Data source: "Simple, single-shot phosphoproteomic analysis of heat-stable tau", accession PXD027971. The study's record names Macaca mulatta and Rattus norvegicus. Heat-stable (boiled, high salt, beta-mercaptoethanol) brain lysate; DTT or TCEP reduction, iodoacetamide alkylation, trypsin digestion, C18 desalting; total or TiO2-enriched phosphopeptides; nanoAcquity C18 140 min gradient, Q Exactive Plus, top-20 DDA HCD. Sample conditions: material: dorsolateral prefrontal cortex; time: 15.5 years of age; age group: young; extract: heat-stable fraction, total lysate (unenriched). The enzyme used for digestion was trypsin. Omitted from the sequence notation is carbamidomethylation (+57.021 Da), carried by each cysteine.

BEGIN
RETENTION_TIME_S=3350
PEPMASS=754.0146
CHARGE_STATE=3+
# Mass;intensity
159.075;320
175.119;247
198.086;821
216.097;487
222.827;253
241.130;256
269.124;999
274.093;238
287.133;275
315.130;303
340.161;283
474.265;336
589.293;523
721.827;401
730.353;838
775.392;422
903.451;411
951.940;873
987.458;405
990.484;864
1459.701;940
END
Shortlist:
* GASAAGEQEPDKESGASVDEVAR (probable, 90%)
PTMs: none
Molecular formula: C90H146N28O40
Calculated monoisotopic mass: 2259.0251 Da
Explained intensity: 89%
Source protein: Methionine aminopeptidase 2 (METAP2, H9Z4P2)
Position in protein: 47-69
Organism: Macaca mulatta
Precursor neutral mass: 2259.022 Da
Peak annotations: y1 (175.119), y4 (474.265), y5 (589.293), y7 (775.392), y9 (903.451), y10 (990.484), y14 (1459.701), y14++ (730.353), y18++ (951.940), y19++ (987.458), b3 (216.097), b4 (287.133), b3-H2O (198.086), b4-H2O (269.124), b5-H2O (340.161), internal AS (159.075), internal GEQ (315.130)